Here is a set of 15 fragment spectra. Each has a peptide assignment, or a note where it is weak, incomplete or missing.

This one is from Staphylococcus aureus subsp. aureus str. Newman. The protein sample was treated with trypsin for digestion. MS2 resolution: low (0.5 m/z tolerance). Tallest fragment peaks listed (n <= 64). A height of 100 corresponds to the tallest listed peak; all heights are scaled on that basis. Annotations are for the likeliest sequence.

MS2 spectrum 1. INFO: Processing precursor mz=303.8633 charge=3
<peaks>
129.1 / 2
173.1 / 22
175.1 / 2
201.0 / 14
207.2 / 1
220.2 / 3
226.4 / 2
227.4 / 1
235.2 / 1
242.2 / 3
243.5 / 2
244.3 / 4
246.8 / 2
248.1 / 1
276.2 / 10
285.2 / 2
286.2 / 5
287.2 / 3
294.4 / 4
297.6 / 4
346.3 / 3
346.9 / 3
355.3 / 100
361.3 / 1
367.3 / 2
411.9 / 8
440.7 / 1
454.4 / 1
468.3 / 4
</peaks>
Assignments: -
Possible sequences: no peptide assigned

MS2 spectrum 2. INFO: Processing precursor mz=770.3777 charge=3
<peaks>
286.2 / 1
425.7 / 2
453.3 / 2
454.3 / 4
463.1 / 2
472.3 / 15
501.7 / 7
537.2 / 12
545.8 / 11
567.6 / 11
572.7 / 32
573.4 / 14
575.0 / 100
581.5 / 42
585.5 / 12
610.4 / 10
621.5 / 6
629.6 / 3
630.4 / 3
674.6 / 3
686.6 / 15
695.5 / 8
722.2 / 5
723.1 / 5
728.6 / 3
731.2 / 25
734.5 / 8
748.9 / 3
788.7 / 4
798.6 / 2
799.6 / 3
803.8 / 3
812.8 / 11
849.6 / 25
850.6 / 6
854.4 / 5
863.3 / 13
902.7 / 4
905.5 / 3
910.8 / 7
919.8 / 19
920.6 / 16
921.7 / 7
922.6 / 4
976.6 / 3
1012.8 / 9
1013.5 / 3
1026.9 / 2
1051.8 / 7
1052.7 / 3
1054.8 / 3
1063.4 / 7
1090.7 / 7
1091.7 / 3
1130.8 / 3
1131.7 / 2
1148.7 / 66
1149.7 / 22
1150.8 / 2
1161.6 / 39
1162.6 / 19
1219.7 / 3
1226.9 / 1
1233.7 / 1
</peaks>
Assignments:
y9(2+): 575.0
y9: 1148.7
b13(2+): 581.5
b13: 1161.6
b13-H2O(2+): 572.7
b16(2+) or y13-H2O(2+): 731.2
y6: 849.6
y9 M+1: 1149.7
b19(2+): 919.8
b13 M+1: 1162.6
y7: 920.6
y3: 472.3
y5: 686.6
b18(2+): 863.3
y4: 585.5
b12-H2O(2+): 537.2
b12(2+): 545.8
b17(2+): 812.8
y10(2+): 610.4
b20(2+): 1012.8
b8: 734.5
b15(2+): 695.5
b12: 1090.7
y7 M+1: 921.7
b21(2+): 1063.4
y6 M+1: 850.6
y14(2+): 788.7
y7-H2O: 902.7
y3-H2O: 454.3
y10: 1219.7
b12 M+1: 1091.7
y12(2+): 674.6
Possible sequences:
- ANSGHPGLPMGAAPMAYTLWTR(+10.01) (confidence 0.99)
Intensity explained: 82%
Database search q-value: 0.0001
Protein: Transketolase (tkt, P66962)
Taxon: Staphylococcus aureus
Order taken from the database: A1-L8, P9-M10, G11-A12, P14-M15

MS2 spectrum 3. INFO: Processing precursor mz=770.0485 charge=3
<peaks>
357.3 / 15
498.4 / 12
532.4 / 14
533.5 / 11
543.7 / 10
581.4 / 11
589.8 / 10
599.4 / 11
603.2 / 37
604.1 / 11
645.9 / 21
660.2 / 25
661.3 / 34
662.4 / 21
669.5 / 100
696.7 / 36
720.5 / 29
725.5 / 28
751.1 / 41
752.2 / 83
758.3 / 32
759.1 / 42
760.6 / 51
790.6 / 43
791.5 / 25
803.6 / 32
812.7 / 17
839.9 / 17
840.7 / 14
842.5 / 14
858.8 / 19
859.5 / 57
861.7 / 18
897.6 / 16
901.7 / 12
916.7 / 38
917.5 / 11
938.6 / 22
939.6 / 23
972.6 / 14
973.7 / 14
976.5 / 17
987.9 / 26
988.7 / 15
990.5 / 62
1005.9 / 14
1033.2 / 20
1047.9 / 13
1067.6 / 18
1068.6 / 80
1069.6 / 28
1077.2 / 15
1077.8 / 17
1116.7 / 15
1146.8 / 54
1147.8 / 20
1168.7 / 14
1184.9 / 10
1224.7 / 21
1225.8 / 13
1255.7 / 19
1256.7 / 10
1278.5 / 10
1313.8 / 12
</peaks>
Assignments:
b21-H2O(2+): 1068.6
y9: 990.5
y8: 859.5
b10: 916.7
b12(2+): 603.2
y12(2+): 696.7
b9: 803.6
b14(2+): 725.5
b13(2+): 660.2
b20-H2O(2+): 1033.2
b21(2+): 1077.8
b16(2+): 839.9
b19(2+): 976.5
b17(2+): 897.6
y3: 357.3
y8-NH3: 842.5
y20(2+): 1047.9
y5-NH3: 498.4
b10 M+1: 917.5
Possible sequences:
- LTGAK(+8.01)PAGVIC(+57.02)EIMNDDGTMAK(+8.01) (confidence 0.90)
Intensity explained: 34%
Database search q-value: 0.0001
Protein: Riboflavin biosynthesis protein RibBA (ribBA, Q99TA0)
Taxon: Staphylococcus aureus
Order taken from the database: L1-T2, G3-V9, C11-E12, N15-D16, G18-T19, M20-A21

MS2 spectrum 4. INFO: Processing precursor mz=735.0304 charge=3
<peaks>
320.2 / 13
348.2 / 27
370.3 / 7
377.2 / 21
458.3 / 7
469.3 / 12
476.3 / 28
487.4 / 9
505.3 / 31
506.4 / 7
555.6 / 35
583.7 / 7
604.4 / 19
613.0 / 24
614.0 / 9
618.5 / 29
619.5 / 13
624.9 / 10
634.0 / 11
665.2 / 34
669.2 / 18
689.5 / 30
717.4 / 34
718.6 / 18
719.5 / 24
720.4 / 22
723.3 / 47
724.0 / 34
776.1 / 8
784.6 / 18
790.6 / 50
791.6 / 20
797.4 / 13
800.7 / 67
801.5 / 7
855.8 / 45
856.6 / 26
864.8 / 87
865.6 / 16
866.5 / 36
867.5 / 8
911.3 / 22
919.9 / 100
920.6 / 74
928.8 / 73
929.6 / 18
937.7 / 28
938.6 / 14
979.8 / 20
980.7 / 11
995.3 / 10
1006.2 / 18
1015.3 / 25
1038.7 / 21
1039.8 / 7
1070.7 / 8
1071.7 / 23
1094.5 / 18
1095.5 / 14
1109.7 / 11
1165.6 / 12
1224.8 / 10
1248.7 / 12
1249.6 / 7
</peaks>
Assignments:
y15(2+): 864.8
y16(2+): 928.8
y14(2+): 800.7
y7: 790.6
b7: 866.5
y10(2+): 555.6
y17(3+): 665.2
y4: 505.3
y6: 689.5
y5: 618.5
y8: 937.7
b4: 476.3
b3: 348.2
b18(2+): 1015.3
b6: 719.5
y11(2+): 613.0
y9: 1038.7
y3: 377.2
y7 M+1: 791.6
b5: 604.4
b9: 1094.5
b18-H2O(2+): 1006.2
b14-H2O(2+): 784.6
y8 M+1: 938.6
b9 M+1: 1095.5
y5 M+1: 619.5
b10: 1165.6
b11-H2O: 1248.7
b11(2+): 634.0
y10: 1109.7
y11: 1224.8
y4-H2O: 487.4
b7 M+1: 867.5
y4 M+1: 506.4
b10(2+): 583.7
b4-H2O: 458.3
y9 M+1: 1039.8
Possible sequences:
- LN(-17.03)HQQDFIDATFTALKSDR (confidence 0.60)
- LNHQ(-17.03)QDFIDATFTALKSDR (confidence 0.05)
Localization is not certain.

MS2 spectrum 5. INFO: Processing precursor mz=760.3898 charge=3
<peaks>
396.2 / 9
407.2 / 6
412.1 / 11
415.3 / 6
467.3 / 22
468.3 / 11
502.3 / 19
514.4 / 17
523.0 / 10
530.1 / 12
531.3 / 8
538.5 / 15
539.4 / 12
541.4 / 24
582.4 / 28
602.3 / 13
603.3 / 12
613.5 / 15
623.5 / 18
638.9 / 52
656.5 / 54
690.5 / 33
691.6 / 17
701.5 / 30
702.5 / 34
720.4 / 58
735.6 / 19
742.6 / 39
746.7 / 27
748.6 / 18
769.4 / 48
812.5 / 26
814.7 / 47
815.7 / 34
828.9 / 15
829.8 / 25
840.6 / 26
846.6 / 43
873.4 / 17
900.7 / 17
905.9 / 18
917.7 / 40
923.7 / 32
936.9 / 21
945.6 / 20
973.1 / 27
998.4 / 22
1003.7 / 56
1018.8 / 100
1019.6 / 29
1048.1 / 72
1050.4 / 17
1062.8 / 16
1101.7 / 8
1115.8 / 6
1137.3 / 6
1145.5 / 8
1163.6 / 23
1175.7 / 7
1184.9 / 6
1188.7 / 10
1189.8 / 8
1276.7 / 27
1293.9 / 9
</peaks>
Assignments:
b20(2+): 1048.1
b14(2+): 720.4
y8: 1003.7
y5: 656.5
b13(2+): 638.9
y6: 769.4
b12(2+): 582.4
b13: 1276.7
b16(2+): 812.5
y7: 840.6
y4: 541.4
b12: 1163.6
b19(2+): 998.4
y8(2+): 502.3
b4: 407.2
Possible sequences:
- TAYAGATTGQQLLYALDEQVR(+10.01) (confidence 0.99)
Intensity explained: 35%
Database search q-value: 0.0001
Protein: succinate dehydrogenase (sdhA, A0A0H3K851)
Taxon: Staphylococcus aureus
Order taken from the database: T1-A4, G5-L12, E18-Q19

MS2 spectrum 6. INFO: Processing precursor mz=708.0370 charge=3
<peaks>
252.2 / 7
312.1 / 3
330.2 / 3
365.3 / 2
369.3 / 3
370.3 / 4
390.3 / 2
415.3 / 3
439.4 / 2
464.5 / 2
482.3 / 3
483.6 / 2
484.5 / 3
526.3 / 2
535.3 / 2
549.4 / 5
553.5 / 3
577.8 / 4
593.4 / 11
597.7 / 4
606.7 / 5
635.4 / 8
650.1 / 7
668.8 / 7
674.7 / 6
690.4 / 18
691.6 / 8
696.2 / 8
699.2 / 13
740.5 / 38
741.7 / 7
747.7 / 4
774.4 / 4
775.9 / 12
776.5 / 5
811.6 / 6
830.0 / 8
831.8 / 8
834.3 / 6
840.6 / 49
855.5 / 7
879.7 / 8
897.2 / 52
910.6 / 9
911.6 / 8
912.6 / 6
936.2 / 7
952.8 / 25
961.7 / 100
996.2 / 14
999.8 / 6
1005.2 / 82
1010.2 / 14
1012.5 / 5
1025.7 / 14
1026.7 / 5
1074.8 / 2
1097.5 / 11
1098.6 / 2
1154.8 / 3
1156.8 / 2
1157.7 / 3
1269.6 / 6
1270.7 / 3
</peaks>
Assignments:
y16(2+): 961.7
y17(2+): 1005.2
y15(2+): 897.2
y14(2+): 840.6
y6: 740.5
y16-H2O(2+): 952.8
b6-H2O: 690.4
y9: 1025.7
y17-H2O(2+): 996.2
y12-H2O(2+) or y12-NH3(2+): 699.2
y13(2+): 775.9
y5: 593.4
b9: 1097.5
y8: 910.6
b15(2+): 879.7
b11(2+): 635.4
y14-H2O(2+): 831.8
b6-H2O M+1: 691.6
b14(2+): 830.0
y2: 252.2
b16(2+): 936.2
y6 M+1: 741.7
b11: 1269.6
b9(2+): 549.4
y9 M+1: 1026.7
y10(2+): 577.8
y10: 1154.8
b3: 330.2
a4: 415.3
b3-H2O: 312.1
b11 M+1: 1270.7
y3: 365.3
y4: 464.5
b9 M+1: 1098.6
Possible sequences:
- ISEIEK(+8.01)MEEDGLFEVLPK(+8.01) (confidence 0.99)
Intensity explained: 79%
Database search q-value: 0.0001
Protein: Small ribosomal subunit protein uS2 (rpsB, A6QGF6)
Taxon: Staphylococcus aureus
Order taken from the database: K6-E8, P17-K18

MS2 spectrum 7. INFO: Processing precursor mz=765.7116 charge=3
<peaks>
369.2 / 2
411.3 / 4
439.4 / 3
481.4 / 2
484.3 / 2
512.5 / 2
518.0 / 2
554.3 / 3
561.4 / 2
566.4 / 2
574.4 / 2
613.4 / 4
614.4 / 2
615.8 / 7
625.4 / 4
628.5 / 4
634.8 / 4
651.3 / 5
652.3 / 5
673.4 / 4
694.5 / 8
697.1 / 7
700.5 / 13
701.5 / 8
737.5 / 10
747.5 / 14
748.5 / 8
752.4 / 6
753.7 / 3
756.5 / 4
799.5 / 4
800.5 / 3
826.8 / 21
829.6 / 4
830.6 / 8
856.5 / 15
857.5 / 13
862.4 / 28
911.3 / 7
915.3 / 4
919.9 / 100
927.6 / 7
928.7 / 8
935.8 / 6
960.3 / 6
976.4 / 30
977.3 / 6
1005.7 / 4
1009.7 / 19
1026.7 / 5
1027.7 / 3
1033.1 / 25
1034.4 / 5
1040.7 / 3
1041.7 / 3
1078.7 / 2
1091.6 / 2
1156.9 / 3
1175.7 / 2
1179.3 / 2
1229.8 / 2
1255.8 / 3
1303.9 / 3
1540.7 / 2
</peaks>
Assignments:
y15(2+): 919.9
y16(2+): 976.4
y14(2+): 862.4
y17(2+): 1033.1
y13(2+): 826.8
y6: 737.5
y11(2+): 697.1
y10(2+): 628.5
b7-H2O: 756.5
b5-H2O: 554.3
b4-H2O: 439.4
y10: 1255.8
b9: 1040.7
y6(2+): 369.2
y4: 512.5
Possible sequences:
- ETLIDAMEHPEEYPQLTIR(+10.01) (confidence 0.99)
Intensity explained: 48%
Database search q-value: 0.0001
Protein: Formate acetyltransferase (pflB, Q99WZ7)
Taxon: Staphylococcus aureus
Order taken from the database: E1-T2, M7-E8, P10-Y13, P14-Q15, L16-R19

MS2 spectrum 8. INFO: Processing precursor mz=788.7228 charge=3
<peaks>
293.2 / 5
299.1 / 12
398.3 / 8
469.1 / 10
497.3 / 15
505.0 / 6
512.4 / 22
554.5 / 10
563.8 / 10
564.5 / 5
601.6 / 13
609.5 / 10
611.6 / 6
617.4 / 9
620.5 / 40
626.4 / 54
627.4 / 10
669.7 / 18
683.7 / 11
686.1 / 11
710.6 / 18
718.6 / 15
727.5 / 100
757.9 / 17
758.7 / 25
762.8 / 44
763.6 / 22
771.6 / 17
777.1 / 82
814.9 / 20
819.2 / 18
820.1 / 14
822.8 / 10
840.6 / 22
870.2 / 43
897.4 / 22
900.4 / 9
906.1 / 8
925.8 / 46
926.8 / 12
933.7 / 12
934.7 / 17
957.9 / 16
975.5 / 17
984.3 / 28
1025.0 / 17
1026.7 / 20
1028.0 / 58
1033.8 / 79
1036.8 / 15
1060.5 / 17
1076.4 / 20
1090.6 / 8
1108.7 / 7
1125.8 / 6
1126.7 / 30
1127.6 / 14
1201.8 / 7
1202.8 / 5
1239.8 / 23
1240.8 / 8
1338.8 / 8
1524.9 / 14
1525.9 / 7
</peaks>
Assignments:
y6: 727.5
b20(2+): 1033.8
y5: 626.4
y18-H2O(2+): 925.8
b15(2+): 762.8
b17(2+): 870.2
b11: 1126.7
b19(2+): 984.3
b12: 1239.8
y7: 840.6
y4: 512.4
y9: 1026.7
y18(2+): 934.7
y20(2+): 1036.8
b14-H2O(2+): 718.6
b4: 497.3
b11 M+1: 1127.6
b15: 1524.9
b11(2+) or y10(2+): 563.8
y5 M+1: 627.4
y5-NH3: 609.5
b21(2+): 1090.6
y17(2+): 906.1
b12 M+1: 1240.8
y3: 398.3
b13: 1338.8
b15 M+1: 1525.9
y10: 1125.8
y9-H2O(2+): 505.0
b2: 293.2
Possible sequences:
- YEGFGPSGSMLIVDALTNNVNR(+10.01) (confidence 0.99)
Intensity explained: 53%
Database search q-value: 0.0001
Protein: Probable transcriptional regulatory protein NWMN_0638 (NWMN_0638, A6QEX8)
Taxon: Staphylococcus aureus
Order taken from the database: Y1-E2, G3-F4, P6-L11, D14-A15

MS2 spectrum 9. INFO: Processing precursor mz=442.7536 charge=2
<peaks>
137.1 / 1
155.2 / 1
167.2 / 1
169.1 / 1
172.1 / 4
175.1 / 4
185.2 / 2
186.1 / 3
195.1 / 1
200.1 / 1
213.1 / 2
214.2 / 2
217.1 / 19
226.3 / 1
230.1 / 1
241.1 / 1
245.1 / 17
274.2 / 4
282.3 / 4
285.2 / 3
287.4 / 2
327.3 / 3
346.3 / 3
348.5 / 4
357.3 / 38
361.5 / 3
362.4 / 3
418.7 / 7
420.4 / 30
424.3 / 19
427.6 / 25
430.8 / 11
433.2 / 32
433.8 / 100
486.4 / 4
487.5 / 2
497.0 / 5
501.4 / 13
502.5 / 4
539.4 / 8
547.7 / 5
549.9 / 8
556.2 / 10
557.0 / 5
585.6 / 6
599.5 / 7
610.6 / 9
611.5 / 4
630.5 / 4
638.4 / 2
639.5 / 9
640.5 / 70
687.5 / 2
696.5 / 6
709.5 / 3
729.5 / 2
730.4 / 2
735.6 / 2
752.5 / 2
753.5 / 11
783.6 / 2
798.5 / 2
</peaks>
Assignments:
prec-H2O(2+): 433.8
y6: 640.5
a2: 217.1
b2: 245.1
y7: 753.5
y5: 539.4
b3: 346.3
y7-H2O: 735.6
Possible sequences:
- MLTAELAK(+8.01) (confidence 0.95)
Intensity explained: 41%
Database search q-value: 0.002
Protein: UDP-N-acetylmuramoyl-L-alanyl-D-glutamate--L-lysine ligase (murE, P65479)
Taxon: Staphylococcus aureus
Order taken from the database: A4-K8

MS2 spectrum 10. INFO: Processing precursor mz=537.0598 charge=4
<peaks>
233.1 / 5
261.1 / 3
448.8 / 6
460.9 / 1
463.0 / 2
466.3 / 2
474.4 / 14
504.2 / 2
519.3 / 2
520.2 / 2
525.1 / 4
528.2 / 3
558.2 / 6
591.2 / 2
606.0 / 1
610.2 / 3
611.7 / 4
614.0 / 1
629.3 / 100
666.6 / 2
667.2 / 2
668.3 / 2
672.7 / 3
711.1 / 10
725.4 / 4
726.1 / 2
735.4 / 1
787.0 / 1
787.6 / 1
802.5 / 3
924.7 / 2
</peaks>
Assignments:
y7 or y19(3+): 629.3
b5: 474.4
y13(3+): 448.8
a2: 233.1
y15(3+): 525.1
y18(3+): 610.2
y13(2+): 672.7
b2: 261.1
b8: 802.5
y10(2+): 463.0
Possible sequences:
- FIGGVVNDPH(+57.02)KPVVAILGGAK (confidence 0.55)
- FIGGVVNDPHK(+57.02)PVVAILGGAK (confidence 0.15)
Localization is not certain.

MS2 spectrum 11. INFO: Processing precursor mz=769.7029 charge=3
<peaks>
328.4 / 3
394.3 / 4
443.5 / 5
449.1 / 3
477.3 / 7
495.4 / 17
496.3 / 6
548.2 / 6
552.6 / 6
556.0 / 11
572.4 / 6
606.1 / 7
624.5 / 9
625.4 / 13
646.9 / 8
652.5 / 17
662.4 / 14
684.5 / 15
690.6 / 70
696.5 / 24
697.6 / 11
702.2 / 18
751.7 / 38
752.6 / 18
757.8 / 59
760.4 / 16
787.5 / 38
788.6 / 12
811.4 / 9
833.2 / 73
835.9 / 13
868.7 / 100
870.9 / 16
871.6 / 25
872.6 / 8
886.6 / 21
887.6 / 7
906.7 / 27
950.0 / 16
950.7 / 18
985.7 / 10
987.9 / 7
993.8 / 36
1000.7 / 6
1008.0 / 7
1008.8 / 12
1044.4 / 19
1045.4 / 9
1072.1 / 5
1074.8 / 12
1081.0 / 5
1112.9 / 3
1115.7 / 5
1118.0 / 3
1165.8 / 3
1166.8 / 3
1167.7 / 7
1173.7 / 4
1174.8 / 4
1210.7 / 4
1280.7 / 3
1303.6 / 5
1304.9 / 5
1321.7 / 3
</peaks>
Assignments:
y7-H2O: 868.7
b15-H2O(2+): 833.2
b14-H2O(2+) or b7: 751.7
y6: 787.5
b9: 993.8
b16(2+) or y16(2+): 906.7
y7: 886.6
b13-H2O(2+): 702.2
b12-H2O(2+): 652.5
y4 or b4: 495.4
b14(2+): 760.4
y14(2+): 835.9
y6 M+1: 788.6
y8: 985.7
y5: 624.5
y10-H2O: 1167.7
y7 M+1: 887.6
b10-H2O(2+): 552.6
b12-H2O: 1303.6
y6(2+): 394.3
b12: 1321.7
Possible sequences:
- ESDYAANIEKAEVVYEPNHK isolated at M+1 (confidence 0.99)
Intensity explained: 49%
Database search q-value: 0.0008
Protein: Proline--tRNA ligase (proS, A6QGG3)
Taxon: Staphylococcus aureus
Order taken from the database: E1-A6, N7-E9, K10-E12, E16-K20

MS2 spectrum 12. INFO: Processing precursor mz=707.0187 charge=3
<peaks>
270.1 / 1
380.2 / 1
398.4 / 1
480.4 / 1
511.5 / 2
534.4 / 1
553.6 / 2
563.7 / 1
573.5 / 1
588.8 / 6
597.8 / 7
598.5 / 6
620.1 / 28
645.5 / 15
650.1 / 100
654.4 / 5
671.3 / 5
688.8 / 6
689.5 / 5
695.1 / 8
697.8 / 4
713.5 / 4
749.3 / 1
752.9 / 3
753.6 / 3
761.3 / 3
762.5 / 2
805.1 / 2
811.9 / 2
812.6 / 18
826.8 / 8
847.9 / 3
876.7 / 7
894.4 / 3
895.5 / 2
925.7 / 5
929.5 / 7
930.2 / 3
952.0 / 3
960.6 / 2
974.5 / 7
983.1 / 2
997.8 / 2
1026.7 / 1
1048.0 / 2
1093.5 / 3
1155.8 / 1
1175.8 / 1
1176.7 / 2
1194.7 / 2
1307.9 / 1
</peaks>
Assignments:
y7: 812.6
b11-H2O(2+): 645.5
b12-H2O(2+): 695.1
y5: 598.5
b11(2+): 654.4
y6: 713.5
b9: 1093.5
b10-H2O: 1176.7
b17(2+): 983.1
b10: 1194.7
y9: 1026.7
Possible sequences:
- TDLYK(+8.01)GDYETLVDSIQDK(+8.01) (confidence 0.99)
Intensity explained: 21%
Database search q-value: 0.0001
Protein: Metallo-beta-lactamase superfamily protein (NWMN_1449, A0A0H3KGQ4)
Taxon: Staphylococcus aureus
Order taken from the database: T1-E9, S14-D17

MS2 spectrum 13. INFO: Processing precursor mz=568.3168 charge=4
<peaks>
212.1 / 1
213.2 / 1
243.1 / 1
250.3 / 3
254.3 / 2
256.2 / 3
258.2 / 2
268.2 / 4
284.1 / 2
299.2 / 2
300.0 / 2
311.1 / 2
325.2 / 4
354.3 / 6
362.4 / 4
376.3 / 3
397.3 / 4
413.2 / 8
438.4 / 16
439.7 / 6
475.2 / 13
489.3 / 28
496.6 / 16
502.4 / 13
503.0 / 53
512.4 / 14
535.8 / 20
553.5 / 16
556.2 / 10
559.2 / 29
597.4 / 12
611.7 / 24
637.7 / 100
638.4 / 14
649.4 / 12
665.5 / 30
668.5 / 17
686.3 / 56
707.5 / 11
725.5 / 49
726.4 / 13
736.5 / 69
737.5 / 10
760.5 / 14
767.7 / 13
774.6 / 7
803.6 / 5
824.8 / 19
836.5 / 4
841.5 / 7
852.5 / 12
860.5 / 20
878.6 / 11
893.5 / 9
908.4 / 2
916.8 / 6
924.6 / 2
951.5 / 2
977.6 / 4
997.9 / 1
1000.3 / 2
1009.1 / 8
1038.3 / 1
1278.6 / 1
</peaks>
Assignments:
b12(2+): 637.7
y7: 736.5
b13(2+): 686.3
y6: 665.5
b17(3+): 611.7
b16(2+): 860.5
y15(2+): 824.8
y4: 438.4
y14(2+): 760.5
b14(3+): 512.4
b14(2+): 767.7
b18(3+): 649.4
y7 M+1: 737.5
y10(2+): 556.2
b19(2+): 1009.1
b15(2+): 803.6
y3: 325.2
b7(2+): 376.3
y2: 254.3
Possible sequences:
- K(+8.01)DSIAVESAK(+8.01)DNPYANLIAVK(+8.01) (confidence 0.99)
Intensity explained: 50%
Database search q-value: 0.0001
Protein: Lipoprotein (NWMN_0782, A0A0H3K6X5)
Taxon: Staphylococcus aureus
Order taken from the database: K1-V6, S8-D11, V20-K21

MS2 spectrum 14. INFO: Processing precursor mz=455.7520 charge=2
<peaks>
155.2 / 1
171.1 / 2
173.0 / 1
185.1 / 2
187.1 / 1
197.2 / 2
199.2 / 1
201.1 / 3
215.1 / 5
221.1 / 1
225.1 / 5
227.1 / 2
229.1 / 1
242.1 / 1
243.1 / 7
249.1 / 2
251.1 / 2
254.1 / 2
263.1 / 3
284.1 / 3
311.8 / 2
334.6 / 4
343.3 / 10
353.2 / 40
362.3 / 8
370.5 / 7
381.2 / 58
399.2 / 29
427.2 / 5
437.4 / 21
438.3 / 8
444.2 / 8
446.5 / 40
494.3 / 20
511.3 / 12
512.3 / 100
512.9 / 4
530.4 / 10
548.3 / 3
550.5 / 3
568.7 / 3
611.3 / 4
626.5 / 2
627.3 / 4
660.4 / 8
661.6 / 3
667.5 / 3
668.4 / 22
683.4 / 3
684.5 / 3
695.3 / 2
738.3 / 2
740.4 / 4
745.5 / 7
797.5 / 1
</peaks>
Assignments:
y4: 512.3
b4-H2O or y3-H2O: 381.2
prec-H2O(2+): 446.5
y3 or b4: 399.2
y6: 668.4
b5-H2O or y4-H2O: 494.3
b7-H2O: 745.5
b2: 243.1
a2: 215.1
b2-H2O: 225.1
y5: 611.3
y2: 263.1
Possible sequences:
- ELGVLK(+8.01)DE (confidence 0.95)
Intensity explained: 59%
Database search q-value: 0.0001
Protein: site-specific DNA-methyltransferase (adenine-specific) (hsdM, A0A0H3K971)
Taxon: Staphylococcus aureus
Order taken from the database: E1-L2, L5-K6, D7-E8

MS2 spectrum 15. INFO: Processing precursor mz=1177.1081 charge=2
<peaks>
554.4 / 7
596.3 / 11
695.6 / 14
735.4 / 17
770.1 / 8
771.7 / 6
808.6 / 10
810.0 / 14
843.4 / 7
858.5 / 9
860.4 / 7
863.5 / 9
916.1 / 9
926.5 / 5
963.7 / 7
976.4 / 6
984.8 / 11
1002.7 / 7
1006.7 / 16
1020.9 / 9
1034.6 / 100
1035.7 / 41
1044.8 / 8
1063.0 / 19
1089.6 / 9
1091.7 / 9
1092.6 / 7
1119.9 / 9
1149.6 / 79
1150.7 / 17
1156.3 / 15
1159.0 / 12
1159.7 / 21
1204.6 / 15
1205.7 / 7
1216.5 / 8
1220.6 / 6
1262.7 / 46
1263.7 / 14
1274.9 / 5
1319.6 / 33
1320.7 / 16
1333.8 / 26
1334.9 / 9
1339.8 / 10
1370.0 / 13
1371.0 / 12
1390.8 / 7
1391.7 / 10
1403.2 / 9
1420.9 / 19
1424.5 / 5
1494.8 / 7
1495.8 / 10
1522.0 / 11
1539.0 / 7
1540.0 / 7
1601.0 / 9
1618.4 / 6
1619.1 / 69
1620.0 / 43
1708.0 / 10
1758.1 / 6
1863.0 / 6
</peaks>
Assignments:
y9: 1034.6
y10: 1149.6
y15: 1619.1
y11: 1262.7
y15 M+1: 1620.0
y9 M+1: 1035.7
b12: 1319.6
y12: 1333.8
y13: 1420.9
y10 M+1: 1150.7
b6: 735.4
b12 M+1: 1320.7
b11: 1204.6
y11 M+1: 1263.7
y15(2+): 810.0
y6: 695.6
y5: 596.3
y14: 1522.0
y7: 808.6
b10: 1091.7
y15-H2O: 1601.0
y12 M+1: 1334.9
b11 M+1: 1205.7
b9-H2O: 1002.7
b10 M+1: 1092.6
b16: 1758.1
y17: 1863.0
Possible sequences:
- VMLFDEPTSALDPELVNDVLK(+8.01) (confidence 0.99)
Intensity explained: 66%
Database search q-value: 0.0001
Protein: Amino acid ABC transporter, ATP-binding protein (NWMN_2311, A0A0H3KAA1)
Taxon: Staphylococcus aureus
Order taken from the database: V1-F4, D5-E6, P13-E14, N17-K21